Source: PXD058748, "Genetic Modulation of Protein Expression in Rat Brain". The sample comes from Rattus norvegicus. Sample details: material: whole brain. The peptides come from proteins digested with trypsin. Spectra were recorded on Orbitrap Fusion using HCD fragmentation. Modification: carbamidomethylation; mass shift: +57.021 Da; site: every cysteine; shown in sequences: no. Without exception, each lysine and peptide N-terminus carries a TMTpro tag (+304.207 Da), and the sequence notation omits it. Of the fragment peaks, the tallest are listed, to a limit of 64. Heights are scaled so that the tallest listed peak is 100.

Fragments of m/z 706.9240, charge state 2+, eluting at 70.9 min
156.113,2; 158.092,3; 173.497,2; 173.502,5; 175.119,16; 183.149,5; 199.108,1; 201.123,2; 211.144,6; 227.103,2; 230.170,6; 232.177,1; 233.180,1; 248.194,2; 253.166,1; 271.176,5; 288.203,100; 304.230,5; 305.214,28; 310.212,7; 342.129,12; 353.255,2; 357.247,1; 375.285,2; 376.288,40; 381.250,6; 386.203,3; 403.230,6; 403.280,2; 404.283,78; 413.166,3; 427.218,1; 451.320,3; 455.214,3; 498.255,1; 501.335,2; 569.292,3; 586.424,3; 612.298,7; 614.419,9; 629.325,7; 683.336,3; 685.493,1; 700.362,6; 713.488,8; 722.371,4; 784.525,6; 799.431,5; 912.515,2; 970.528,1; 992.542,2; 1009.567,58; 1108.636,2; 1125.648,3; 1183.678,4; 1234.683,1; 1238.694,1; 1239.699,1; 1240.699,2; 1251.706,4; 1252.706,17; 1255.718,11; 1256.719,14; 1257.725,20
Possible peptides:
1. VPLVAPEDLR, very strong, 99%
Mods: only the fixed ones; Formula: C58[13C]7H110N14[15N]2O18; Calculated mass: 1411.8360 Da; Error: -1.8 ppm; Intensity explained: 78%; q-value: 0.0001; Observed mass: 1411.833 Da
Assigned peaks: 288.203 -> y2, 404.283 -> b1, 1009.567 -> y9, 376.288 -> a1, 305.214 -> whole tag, 175.119 -> y1, 342.129 -> int(PED), 614.419 -> b3, 713.488 -> b4, 629.325 -> y5, 612.298 -> y5-NH3, 310.212 -> int(PLV), 211.144 -> int(PL), 784.525 -> b5, 403.230 -> y3, 381.250 -> int(PLVA), 700.362 -> y6, 271.176 -> y2-NH3, 183.149 -> int(PL-CO), 799.431 -> y7, 455.214 -> int(PEDL), 413.166 -> int(APED), 158.092 -> y1-NH3, 1125.648 -> b8, 586.424 -> a3, 683.336 -> y6-NH3, 386.203 -> y3-NH3, 227.103 -> int(PE), 992.542 -> y9-NH3, 912.515 -> y8, 501.335 -> b2, 685.493 -> a4, 199.108 -> int(PE-CO)